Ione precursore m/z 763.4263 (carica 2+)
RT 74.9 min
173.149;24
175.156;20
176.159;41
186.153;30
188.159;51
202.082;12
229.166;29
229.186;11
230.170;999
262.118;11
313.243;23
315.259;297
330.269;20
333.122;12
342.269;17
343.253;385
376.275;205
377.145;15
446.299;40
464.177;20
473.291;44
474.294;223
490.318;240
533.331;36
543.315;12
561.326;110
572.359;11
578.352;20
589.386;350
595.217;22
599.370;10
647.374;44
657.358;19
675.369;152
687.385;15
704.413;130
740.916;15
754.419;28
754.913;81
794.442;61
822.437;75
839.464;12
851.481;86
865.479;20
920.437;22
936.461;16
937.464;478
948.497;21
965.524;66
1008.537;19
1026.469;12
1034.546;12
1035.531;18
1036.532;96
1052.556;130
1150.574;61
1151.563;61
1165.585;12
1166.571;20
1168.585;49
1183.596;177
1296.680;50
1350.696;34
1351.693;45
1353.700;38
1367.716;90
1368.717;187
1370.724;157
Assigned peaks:
376.28  y1
490.32  y2
589.39  y3
704.41  y4
851.48  y5
965.52  y6
1052.56  y7
1183.60  y8
343.25  b1
474.29  b2
561.33  b3
675.37  b4
822.44  b5
937.46  b6
1036.53  b7
1150.57  b8
473.29  y2-NH3
572.36  y3-NH3
687.39  y4-NH3
948.50  y6-NH3
1034.55  y7-H2O
1035.53  y7-NH3
1165.59  y8-H2O
1166.57  y8-NH3
543.32  b3-H2O
657.36  b4-H2O
920.44  b6-NH3
315.26  a1
446.30  a2
533.33  a3
647.37  a4
794.44  a5
1008.54  a7
754.42  parent-H2O 2+
754.91  parent-NH3 2+
202.08  internal-SN
262.12  internal-NF
333.12  internal-MSN
377.15  internal-NFD
464.18  internal-SNFD
230.17  cleaved tag
Best hit: [TMT6plex]-IMSNFDVNK[TMT6plex]
Est. probability: 99%
Lower-ranked matches: none
Mods: a TMT 6/10/11-plex tag on the N-terminus and a TMT 6/10/11-plex tag on K9 | Chemical formula: C62[13C]8H114N14[15N]2O19S | Precursor mass error: +0.3 ppm | Backbone bonds with an ion: 8 of 8 | From protein: Apolipophorins (apolpp, Q9V496) | Protein's organism: Drosophila melanogaster | Neutral mass: 1524.838 Da

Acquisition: In terms of species, the sample is from Drosophila melanogaster. Digested with trypsin. Instrument: Orbitrap Fusion, HCD.